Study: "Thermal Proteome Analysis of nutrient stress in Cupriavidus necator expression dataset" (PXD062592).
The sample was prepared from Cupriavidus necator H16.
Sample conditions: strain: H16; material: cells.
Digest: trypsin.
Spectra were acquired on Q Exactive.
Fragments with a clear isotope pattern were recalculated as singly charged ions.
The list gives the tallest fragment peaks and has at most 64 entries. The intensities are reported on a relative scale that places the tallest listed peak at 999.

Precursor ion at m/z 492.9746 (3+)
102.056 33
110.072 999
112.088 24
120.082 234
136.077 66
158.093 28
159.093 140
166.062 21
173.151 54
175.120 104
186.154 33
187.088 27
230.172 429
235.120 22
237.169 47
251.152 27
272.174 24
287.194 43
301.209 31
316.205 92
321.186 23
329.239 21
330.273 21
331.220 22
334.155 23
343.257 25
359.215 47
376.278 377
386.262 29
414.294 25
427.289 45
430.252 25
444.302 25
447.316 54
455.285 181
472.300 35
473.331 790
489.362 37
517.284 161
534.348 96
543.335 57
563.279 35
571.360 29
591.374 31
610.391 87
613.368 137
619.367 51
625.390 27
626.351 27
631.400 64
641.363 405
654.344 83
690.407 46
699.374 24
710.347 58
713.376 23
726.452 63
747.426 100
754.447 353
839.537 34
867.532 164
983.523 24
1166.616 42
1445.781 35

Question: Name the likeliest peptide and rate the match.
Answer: [+229.1629]-GPAWLLHPK[+229.1629]
Match confidence: 0.99

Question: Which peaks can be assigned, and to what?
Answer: immonium H (110.072) | immonium W (159.093) | intact tag (230.172) | int. HP (235.120) | y2^2 (237.169) | int. LH (251.152) | b1 (287.194) | y1 (376.278) | a3 (427.289) | b3 (455.285) | y2 (473.331) | y3 (610.391) | a4 (613.368) | b4 (641.363) | a5 (726.452) | b5 (754.447) | a6 (839.537) | b6 (867.532)